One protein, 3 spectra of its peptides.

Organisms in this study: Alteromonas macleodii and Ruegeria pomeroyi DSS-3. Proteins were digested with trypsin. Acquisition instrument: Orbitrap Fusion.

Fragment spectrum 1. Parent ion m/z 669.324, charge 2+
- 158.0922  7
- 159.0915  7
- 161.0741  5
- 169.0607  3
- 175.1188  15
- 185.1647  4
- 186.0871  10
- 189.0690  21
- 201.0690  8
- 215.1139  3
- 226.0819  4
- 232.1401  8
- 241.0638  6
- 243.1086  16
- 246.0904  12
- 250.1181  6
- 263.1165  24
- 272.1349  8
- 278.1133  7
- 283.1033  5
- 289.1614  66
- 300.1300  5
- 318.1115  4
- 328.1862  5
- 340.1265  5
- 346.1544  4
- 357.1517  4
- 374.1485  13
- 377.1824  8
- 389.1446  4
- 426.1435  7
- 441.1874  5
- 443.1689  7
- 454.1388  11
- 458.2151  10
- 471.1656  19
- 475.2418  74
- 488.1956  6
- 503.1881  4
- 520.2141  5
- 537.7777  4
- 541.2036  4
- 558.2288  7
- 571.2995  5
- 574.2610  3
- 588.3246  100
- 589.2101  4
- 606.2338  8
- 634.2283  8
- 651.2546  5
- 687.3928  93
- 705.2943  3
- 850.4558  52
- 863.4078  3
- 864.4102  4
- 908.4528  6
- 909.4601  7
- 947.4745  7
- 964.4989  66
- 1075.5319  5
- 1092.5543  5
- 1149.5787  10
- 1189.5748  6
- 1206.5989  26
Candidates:
  MGGQNYVLWGGR, near certain
Explained peaks: 158.0922 -> y1-NH3 | 159.0915 -> Imm-W | 161.0741 -> a2 | 175.1188 -> y1 | 186.0871 -> internal-GQ | 189.0690 -> b2 | 215.1139 -> y2-NH3 | 232.1401 -> y2 | 243.1086 -> internal-QN | 246.0904 -> b3 | 250.1181 -> internal-NY-CO | 272.1349 -> y3-NH3 | 278.1133 -> internal-NY | 289.1614 -> y3 | 300.1300 -> internal-GQN | 346.1544 -> a4 | 357.1517 -> internal-GGQN | 374.1485 -> b4 | 377.1824 -> internal-NYV | 458.2151 -> y4-NH3 | 471.1656 -> b5-NH3 | 475.2418 -> y4 | 488.1956 -> b5 | 571.2995 -> y5-NH3 | 588.3246 -> y5 | 634.2283 -> b6-NH3 | 651.2546 -> b6 | 687.3928 -> y6 | 850.4558 -> y7 | 863.4078 -> b8 | 947.4745 -> y8-NH3 | 964.4989 -> y8 | 1075.5319 -> y9-NH3 | 1092.5543 -> y9 | 1149.5787 -> y10 | 1189.5748 -> y11-NH3 | 1206.5989 -> y11

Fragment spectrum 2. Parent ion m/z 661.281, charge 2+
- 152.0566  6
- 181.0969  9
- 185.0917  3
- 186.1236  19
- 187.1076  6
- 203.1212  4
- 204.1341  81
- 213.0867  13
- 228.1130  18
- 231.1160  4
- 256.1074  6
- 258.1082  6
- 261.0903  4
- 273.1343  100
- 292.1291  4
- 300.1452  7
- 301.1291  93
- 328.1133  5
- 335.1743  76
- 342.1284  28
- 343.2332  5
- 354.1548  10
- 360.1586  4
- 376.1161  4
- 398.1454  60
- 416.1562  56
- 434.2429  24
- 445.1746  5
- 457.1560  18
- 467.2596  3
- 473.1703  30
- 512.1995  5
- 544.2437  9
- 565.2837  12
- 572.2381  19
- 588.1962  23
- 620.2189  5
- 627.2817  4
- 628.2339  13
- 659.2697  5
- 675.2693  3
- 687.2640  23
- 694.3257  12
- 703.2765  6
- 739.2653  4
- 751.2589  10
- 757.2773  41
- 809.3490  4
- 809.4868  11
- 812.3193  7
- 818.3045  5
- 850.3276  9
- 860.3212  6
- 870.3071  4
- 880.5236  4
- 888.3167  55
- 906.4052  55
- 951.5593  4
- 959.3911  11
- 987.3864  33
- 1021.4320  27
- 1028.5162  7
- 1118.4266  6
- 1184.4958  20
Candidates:
  HYDPDEMVMGK, near certain
Explained peaks: 185.0917 -> internal-DP-CO | 186.1236 -> y2-H2O | 187.1076 -> y2-NH3 | 203.1212 -> internal-MV-CO | 204.1341 -> y2 | 213.0867 -> internal-DP | 231.1160 -> internal-MV | 261.0903 -> internal-EM | 273.1343 -> a2 | 301.1291 -> b2 | 328.1133 -> internal-DPD | 335.1743 -> y3 | 342.1284 -> internal-PDE | 360.1586 -> internal-EMV | 376.1161 -> internal-DEM | 398.1454 -> b3-H2O | 416.1562 -> b3 | 434.2429 -> y4 | 457.1560 -> internal-DPDE | 473.1703 -> internal-PDEM | 565.2837 -> y5 | 572.2381 -> internal-PDEMV | 628.2339 -> b5 | 694.3257 -> y6 | 703.2765 -> internal-PDEMVM | 739.2653 -> b6-H2O | 757.2773 -> b6 | 809.3490 -> y7 | 860.3212 -> a7 | 870.3071 -> b7-H2O | 888.3167 -> b7 | 906.4052 -> y8 | 959.3911 -> a8 | 987.3864 -> b8 | 1021.4320 -> y9 | 1118.4266 -> b9 | 1184.4958 -> y10

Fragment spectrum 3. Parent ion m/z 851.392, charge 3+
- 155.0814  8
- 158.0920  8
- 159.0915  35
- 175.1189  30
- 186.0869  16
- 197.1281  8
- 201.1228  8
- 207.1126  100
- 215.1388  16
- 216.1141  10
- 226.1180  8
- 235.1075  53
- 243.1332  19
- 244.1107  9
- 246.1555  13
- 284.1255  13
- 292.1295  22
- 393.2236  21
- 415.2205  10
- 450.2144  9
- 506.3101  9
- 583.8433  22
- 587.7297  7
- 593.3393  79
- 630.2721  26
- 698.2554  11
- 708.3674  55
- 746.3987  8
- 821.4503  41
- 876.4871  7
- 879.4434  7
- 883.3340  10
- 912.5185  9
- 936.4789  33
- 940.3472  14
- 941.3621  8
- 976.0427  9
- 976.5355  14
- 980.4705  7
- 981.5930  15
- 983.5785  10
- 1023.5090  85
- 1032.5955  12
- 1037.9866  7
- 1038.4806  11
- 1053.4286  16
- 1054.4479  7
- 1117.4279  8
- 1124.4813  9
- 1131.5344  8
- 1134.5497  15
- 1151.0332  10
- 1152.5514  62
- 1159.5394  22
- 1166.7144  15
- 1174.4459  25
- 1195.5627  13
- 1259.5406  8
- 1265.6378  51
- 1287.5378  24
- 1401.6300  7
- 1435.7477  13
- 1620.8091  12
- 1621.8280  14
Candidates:
  YAGWDSDHGQGILESDLDSLFAR, near certain
Explained peaks: 158.0920 -> y1-NH3 | 159.0915 -> Imm-W | 175.1189 -> y1 | 186.0869 -> internal-GQ | 201.1228 -> internal-SL | 207.1126 -> a2 | 215.1388 -> internal-LE-CO | 235.1075 -> b2 | 243.1332 -> internal-LE | 246.1555 -> y2 | 292.1295 -> b3 | 393.2236 -> y3 | 506.3101 -> y4 | 587.7297 -> b11++ | 593.3393 -> y5 | 708.3674 -> y6 | 821.4503 -> y7 | 879.4434 -> y16++ | 936.4789 -> y8 | 980.4705 -> y18++ | 1023.5090 -> y9 | 1037.9866 -> y19++ | 1038.4806 -> y19++ isotope | 1117.4279 -> b10 | 1134.5497 -> y10-H2O | 1151.0332 -> y21-NH3++ | 1152.5514 -> y10 | 1159.5394 -> y21++ | 1174.4459 -> b11 | 1259.5406 -> a12 | 1265.6378 -> y11 | 1287.5378 -> b12 | 1435.7477 -> y13 | 1620.8091 -> y15

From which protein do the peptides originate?
Xylose isomerase (xylA, Q5LV46, Ruegeria pomeroyi).

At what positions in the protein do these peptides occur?
HYDPDEMVMGK (26-36), MGGQNYVLWGGR (179-190), YAGWDSDHGQGILESDLDSLFAR (386-408).

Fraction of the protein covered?
46 of 434 residues; coverage 11%.